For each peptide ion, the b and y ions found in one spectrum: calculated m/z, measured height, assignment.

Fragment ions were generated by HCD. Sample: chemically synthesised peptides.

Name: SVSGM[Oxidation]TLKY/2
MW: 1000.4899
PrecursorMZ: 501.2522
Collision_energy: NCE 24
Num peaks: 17
182.081 8 y1
187.108 33 b2
274.140 3 b3
310.176 6 y2
336.175 1 y5^2
408.202 7 y7^2
410.715 2 b8^2
423.260 1 y3
457.736 2 y8^2
524.308 1 y4
579.244 1 b6
671.343 1 y5
692.328 4 b7
728.365 7 y6
815.397 100 y7
820.423 3 b8
914.465 1 y8

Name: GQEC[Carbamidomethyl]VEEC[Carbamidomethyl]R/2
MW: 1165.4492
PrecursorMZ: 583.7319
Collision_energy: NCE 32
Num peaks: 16
175.119 10 y1
186.087 76 b2
297.121 2 y4^2
315.130 21 b3
335.150 32 y2
346.655 1 y5^2
426.671 5 y6^2
464.192 35 y3
475.161 3 b4
491.192 2 y7^2
574.229 2 b5
593.235 94 y4
692.303 64 y5
832.314 1 b7
852.334 81 y6
981.376 100 y7

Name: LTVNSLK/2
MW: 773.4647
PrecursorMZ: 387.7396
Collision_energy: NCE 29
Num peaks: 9
147.113 11 y1
215.139 19 b2
260.197 10 y2
331.198 1 y6^2
347.229 17 y3
461.272 35 y4
515.282 1 b5
560.340 82 y5
661.388 100 y6

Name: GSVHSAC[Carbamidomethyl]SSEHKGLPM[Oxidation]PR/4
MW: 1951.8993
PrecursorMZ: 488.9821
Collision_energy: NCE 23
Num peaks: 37
145.061 7 b2
258.634 90 y4^2
270.132 5 b6^2
272.172 19 y2
317.845 10 y8^3
350.148 26 b7^2
360.859 3 y9^3
381.188 17 b4
389.869 18 y10^3
393.664 5 b8^2
407.734 9 y7^2
418.880 13 y11^3
423.188 3 b12^3
468.220 9 b5
472.224 25 y12^3
476.263 55 y8^2
479.889 51 b14^3
495.903 8 y13^3
516.260 69 y4
524.913 50 y14^3
539.257 18 b6
540.785 44 y9^2
561.252 17 b16^3
570.600 81 y15^3
584.301 66 y10^2
603.623 61 y16^3
627.817 100 y11^2
632.633 9 y17^3
634.278 3 b12^2
662.789 10 b13^2
686.365 14 y6
699.288 13 b7
707.832 21 y12^2
719.331 54 b14^2
786.320 11 b8
786.867 5 y14^2
814.460 3 y7